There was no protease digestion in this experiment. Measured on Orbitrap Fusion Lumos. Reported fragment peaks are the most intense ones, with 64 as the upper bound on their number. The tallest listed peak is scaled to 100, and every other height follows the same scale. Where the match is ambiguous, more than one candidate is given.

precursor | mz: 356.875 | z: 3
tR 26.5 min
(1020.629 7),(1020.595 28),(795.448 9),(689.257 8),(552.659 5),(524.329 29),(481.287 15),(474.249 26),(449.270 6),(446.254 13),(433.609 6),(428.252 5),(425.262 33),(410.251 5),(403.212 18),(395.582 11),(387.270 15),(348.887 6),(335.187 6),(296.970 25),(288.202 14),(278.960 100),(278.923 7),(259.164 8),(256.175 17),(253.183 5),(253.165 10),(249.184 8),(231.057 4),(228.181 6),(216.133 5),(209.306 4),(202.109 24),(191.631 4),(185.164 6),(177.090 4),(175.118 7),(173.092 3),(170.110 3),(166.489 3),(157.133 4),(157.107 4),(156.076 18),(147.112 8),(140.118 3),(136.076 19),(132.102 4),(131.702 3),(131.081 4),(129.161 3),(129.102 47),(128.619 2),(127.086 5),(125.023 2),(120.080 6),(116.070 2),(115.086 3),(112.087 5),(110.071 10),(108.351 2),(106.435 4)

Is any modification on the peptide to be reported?
Yes, oxidation on M3.

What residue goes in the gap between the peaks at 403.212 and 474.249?
Measured gap 71.037 versus residue mass 71.037: a match to alanine (A).

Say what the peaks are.
156.076 is y1 +H, 425.262 is y3 +LR, 524.329 is y4 +V, 256.175 is b2 +RV, 403.212 is b3 +M[Oxidation], 202.109 is b3^2, 474.249 is b4 +A, 120.080 is b2-NH3^2, 410.251 is b4-CH4SO, 481.287 is b5-CH4SO, 228.181 is a2, 446.254 is a4, 110.071 is H immonium, 112.087 is R-NH3 immonium

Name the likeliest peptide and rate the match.
RVM[Oxidation]AAVLRH [99%]